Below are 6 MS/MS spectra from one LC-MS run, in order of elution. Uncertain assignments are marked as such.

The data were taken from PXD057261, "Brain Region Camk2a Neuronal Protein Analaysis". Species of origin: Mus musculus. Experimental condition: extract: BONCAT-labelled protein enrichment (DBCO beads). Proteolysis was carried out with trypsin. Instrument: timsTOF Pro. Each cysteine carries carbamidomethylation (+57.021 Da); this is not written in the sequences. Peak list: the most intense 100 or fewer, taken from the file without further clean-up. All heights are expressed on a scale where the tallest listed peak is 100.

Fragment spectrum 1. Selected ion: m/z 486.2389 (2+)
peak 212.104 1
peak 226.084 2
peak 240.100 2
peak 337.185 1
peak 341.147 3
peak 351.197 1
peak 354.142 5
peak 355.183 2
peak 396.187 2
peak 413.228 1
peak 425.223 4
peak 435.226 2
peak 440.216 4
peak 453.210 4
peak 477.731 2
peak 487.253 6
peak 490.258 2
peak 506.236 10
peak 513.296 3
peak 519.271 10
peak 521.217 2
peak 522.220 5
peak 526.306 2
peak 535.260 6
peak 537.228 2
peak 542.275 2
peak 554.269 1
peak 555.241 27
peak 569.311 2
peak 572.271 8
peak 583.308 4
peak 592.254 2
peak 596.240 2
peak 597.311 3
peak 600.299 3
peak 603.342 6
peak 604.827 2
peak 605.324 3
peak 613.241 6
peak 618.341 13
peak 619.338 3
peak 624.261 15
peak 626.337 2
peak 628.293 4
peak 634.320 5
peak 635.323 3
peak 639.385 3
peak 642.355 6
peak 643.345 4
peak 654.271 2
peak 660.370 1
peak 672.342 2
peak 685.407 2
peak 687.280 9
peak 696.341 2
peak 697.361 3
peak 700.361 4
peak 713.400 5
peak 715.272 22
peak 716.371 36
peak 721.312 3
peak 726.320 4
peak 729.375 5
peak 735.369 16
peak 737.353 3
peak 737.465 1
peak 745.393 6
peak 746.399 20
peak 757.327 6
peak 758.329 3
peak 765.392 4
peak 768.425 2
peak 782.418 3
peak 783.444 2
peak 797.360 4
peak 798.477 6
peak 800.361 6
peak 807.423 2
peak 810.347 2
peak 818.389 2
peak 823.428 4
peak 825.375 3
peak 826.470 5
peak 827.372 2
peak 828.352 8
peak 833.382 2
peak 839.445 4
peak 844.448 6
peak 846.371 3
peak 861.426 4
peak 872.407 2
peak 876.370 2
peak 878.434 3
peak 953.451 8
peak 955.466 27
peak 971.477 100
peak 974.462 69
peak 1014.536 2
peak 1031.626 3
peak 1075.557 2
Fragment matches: y4+ (519.271); y5+ +V (618.341); y6+ +Q (746.399); b2+ +QD[Dehydrated] (226.084); b3+ +Q (354.142); b4+ +V (453.210); b5+ +C (613.241); b6+ +I (726.320); b7+ +A (797.360); y6-NH3+ (729.375); precursor-NH3++ (477.731); precursor+ (971.477)
Peptide call: QD[Dehydrated]QVCIAR (25%) / none of these (75%)
Neutral mass: 970.463 Da

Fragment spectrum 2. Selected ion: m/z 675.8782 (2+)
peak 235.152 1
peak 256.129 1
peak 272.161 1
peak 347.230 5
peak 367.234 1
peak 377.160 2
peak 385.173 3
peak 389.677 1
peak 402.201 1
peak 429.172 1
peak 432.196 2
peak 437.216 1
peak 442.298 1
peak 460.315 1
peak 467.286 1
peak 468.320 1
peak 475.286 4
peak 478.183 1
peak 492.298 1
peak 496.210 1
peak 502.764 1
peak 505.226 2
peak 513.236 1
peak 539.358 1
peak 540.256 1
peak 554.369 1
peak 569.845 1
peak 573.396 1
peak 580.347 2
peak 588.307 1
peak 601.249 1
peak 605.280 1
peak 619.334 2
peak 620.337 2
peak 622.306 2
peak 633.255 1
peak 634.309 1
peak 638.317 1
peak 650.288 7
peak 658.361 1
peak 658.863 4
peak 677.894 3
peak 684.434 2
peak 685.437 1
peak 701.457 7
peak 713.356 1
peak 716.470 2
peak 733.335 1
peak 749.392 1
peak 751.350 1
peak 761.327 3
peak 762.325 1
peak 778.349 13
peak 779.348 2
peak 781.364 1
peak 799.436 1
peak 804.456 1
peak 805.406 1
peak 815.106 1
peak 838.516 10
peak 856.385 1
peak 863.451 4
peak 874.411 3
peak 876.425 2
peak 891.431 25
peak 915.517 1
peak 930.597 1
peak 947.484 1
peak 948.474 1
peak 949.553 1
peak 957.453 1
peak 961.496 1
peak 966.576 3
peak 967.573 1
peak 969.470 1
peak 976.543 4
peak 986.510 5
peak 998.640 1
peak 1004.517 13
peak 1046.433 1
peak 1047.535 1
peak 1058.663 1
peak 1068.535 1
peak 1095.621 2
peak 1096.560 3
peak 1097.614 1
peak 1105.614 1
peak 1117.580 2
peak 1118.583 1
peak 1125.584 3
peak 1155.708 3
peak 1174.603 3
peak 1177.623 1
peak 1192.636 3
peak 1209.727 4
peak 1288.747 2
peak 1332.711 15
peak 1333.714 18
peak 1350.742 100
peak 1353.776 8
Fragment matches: y3+ +LSK (347.230); y4+ +I (460.315); y5+ +L (573.396); y6+ +Q (701.457); y7+ +H (838.516); y8+ +Q (966.576); y9+ +E (1095.621); b2+ +[Formyl]-LN (256.129); b3+ +E (385.173); b4+ +Q (513.236); b5+ +H (650.288); b6+ +Q (778.349); b6++ (389.677); b7+ +L (891.431); b8+ +I (1004.517); b8++ (502.764); y4-H2O+ (442.298); y6-NH3+ (684.434); y8-NH3+ (949.553); y8-NH3++ (475.286); y10-NH3+ (1192.636); b4-NH3+ (496.210); b5-NH3+ (633.255); b6-NH3+ (761.327); b7-NH3+ (874.411); b7-H2O++ (437.216); b8-H2O+ (986.510); precursor+ (1350.742); internal-QLIL (468.320); y6-NH3+ 13C (685.437); b6-NH3+ 13C (762.325); b6+ 13C (779.348); y8+ 13C (967.573)
Peptide call: [Formyl]-LNEQHQLILSK (85%) / none of these (15%)
Modifications: formylation on the N-terminus; Theoretical neutral mass: 1349.7303 Da; Neutral mass: 1349.742 Da; Order taken from the database: L1-N2, L9-K11

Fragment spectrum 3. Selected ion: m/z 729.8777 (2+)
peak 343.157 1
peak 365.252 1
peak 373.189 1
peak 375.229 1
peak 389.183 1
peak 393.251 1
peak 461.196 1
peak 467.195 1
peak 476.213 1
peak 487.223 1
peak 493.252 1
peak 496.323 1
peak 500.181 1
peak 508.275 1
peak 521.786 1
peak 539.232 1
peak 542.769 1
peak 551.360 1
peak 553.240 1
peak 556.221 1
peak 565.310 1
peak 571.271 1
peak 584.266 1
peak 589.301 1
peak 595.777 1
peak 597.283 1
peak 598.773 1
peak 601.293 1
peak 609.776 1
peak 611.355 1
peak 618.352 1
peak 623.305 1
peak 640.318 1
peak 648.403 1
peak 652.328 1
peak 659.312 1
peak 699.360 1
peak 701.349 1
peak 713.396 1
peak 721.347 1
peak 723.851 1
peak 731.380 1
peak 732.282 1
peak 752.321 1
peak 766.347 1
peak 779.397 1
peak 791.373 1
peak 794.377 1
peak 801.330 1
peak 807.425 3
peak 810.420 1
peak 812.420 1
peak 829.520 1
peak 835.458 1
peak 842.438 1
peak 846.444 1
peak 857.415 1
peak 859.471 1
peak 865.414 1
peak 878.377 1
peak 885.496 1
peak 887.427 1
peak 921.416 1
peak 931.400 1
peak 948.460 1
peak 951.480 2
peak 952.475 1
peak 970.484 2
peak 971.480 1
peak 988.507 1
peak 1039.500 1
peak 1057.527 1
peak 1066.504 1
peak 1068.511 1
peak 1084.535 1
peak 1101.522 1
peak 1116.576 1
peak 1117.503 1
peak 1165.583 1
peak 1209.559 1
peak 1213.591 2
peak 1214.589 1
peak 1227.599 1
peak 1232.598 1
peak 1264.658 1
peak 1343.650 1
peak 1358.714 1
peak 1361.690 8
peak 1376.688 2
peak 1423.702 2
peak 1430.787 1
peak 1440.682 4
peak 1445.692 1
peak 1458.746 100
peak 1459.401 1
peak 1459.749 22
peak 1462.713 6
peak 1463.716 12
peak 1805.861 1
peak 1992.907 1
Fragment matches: y3+ +EVK (375.229); y5+ +YN (652.328); y8+ +GEL (951.480); y9+ +D (1066.504); y10+ +V (1165.583); y11+ +V (1264.658); y12+ +P (1361.690); b4+ (393.251); b5+ +D (508.275); b8+ +GEL (807.425); b9+ +Y (970.484); b10+ +N (1084.535); b11+ +E (1213.591); a4+ (365.252); precursor+ (1458.746); y8+ 13C (952.475); b9+ 13C (971.480); b11+ 13C (1214.589); precursor+ 13C (1459.749)
Peptide call: PPVVDGELYNEVK (90%)
Modifications: none; Theoretical neutral mass: 1457.7402 Da; Neutral mass: 1457.741 Da; Order taken from the database: G6-L8, V12-K13

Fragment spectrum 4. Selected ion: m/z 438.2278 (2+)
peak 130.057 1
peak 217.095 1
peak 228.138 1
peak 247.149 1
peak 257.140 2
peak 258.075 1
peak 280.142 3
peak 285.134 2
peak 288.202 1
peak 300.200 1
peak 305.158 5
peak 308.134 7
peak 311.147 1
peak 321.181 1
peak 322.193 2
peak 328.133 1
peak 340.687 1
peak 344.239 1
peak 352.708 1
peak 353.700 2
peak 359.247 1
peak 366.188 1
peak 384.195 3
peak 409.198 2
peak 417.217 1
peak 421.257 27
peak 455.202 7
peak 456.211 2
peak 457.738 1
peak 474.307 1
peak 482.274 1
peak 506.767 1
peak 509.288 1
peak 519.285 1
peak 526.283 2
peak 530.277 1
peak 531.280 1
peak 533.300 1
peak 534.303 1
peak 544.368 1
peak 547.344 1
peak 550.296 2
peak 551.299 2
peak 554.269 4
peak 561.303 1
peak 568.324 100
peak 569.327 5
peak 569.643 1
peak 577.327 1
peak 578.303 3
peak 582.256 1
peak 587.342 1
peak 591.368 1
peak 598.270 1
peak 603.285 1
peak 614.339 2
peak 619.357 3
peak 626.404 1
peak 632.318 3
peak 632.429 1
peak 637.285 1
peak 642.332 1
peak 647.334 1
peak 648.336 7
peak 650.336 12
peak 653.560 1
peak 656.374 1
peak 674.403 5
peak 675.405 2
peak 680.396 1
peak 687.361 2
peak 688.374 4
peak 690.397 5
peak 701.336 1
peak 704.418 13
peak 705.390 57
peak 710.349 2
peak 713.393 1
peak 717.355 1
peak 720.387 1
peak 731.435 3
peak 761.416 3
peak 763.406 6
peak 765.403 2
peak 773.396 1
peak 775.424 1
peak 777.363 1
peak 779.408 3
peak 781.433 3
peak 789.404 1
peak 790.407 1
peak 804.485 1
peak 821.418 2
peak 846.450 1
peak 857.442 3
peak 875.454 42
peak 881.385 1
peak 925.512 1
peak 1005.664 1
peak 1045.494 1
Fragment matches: y2+ +FR (322.193); y3+ +V (421.257); y4+ +F (568.324); y5+ +H (705.390); b3+ +[Formyl]-AAH (308.134); b4+ +F (455.202); b5+ +V (554.269); b6+ +F (701.336); y2-NH3+ (305.158); a3+ (280.142); precursor+ (875.454); internal-HF-CO (257.140); internal-HF (285.134); y4+ 13C (569.327)
Peptide call: [Formyl]-AAHFVFR (75%) / none of these (25%)
Neutral mass: 874.441 Da

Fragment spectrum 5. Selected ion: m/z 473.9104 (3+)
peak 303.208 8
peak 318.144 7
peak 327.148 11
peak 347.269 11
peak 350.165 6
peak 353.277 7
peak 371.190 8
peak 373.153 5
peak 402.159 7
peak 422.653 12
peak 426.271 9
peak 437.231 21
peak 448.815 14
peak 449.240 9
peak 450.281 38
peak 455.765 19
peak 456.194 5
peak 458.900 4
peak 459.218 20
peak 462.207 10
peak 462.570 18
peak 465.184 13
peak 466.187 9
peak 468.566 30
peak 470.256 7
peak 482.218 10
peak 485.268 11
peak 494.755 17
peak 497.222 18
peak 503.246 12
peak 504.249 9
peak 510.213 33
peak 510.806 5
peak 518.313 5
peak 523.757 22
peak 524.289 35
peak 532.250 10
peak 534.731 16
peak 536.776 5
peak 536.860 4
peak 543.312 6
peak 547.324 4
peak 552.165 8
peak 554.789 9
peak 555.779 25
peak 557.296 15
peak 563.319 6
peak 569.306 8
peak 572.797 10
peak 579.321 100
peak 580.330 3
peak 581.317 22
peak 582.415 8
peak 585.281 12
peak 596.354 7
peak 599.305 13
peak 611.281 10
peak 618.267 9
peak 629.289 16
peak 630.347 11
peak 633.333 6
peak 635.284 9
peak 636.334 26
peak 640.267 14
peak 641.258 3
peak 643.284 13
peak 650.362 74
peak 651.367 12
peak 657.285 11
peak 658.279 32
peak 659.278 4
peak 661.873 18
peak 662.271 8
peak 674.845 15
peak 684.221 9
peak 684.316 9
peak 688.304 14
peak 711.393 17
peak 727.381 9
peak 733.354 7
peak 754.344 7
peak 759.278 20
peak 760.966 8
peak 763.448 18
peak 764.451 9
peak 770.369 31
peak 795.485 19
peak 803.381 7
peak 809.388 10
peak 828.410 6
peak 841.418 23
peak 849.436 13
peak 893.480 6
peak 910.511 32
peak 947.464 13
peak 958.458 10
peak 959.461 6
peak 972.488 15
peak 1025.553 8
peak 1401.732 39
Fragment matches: y2+ +KR (303.208); y3+ +F (450.281); y4+ +E (579.321); y5+ +A (650.362); y6+ +I (763.448); y7+ +F (910.511); y7++ (455.765); y8++ +H (524.289); y9++ +N (581.317); b3+ +[Formyl]-MVN (373.153); b4+ +H (510.213); b5+ +F (657.285); b6+ +I (770.369); b7+ +A (841.418); y5-NH3+ (633.333); y7-NH3+ (893.480); y9-NH3++ (572.797); b5-NH3+ (640.267); a4+ (482.218); a5+ (629.289); y5+ 13C (651.367); y6+ 13C (764.451)
Peptide call: [Formyl]-MVNHFIAEFKR (85%) / none of these (15%)
Modifications: formylation on the N-terminus; Theoretical neutral mass: 1418.7129 Da; Neutral mass: 1418.709 Da; Order taken from the database: M1-V2, K10-R11

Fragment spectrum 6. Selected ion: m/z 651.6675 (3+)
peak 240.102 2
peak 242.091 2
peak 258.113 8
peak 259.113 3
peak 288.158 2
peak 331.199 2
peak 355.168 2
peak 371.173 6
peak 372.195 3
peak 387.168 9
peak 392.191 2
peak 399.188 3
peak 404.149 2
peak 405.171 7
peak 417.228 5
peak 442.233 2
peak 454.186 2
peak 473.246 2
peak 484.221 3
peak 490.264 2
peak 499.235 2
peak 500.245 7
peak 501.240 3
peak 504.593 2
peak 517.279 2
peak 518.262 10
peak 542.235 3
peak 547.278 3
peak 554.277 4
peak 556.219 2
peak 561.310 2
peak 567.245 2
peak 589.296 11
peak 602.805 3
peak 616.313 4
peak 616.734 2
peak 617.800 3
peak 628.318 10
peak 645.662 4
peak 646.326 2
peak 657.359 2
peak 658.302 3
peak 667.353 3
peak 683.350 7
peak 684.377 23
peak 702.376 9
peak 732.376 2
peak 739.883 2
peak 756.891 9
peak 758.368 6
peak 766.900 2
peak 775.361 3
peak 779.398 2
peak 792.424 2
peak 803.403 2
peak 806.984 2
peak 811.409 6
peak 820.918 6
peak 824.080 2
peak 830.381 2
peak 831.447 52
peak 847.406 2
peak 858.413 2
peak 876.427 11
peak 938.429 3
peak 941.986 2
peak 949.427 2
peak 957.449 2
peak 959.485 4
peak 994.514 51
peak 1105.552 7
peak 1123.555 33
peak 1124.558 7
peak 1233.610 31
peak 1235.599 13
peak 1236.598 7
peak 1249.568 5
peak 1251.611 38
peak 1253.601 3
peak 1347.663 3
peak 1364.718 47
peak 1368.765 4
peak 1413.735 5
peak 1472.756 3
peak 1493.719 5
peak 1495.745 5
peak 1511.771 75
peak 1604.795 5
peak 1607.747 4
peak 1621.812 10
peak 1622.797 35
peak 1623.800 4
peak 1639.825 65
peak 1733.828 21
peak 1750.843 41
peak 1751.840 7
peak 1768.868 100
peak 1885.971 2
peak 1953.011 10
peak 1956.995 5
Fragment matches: y6+ (684.377); y7+ +F (831.447); y8+ +Y (994.514); y9+ +E (1123.555); y10+ +Q (1251.611); y12+ +FL (1511.771); y13+ +Q (1639.825); y13+++ (547.278); y14+ +E (1768.868); b4+ (442.233); b5+ +F (589.296); b6+ +L (702.376); b8+ +QE (959.485); y6-NH3+ (667.353); y9-H2O+ (1105.552); y10-H2O+ (1233.610); y10-NH3++ (617.800); y11-NH3+ (1347.663); y13-H2O+ (1621.812); y13-NH3+ (1622.797); y13-H2O++ (811.409); y14-H2O+ (1750.843); y14-NH3++ (876.427); precursor-H2O+++ (645.662); internal-QFLQ (517.279); internal-LEQF (518.262); y9+ 13C (1124.558); y13-NH3+ 13C (1623.800); y14-H2O+ 13C (1751.840)
Peptide call: ALEQFLQEYFD[Dehydrated]GNLKR (80%) / none of these (20%)
Neutral mass: 1951.981 Da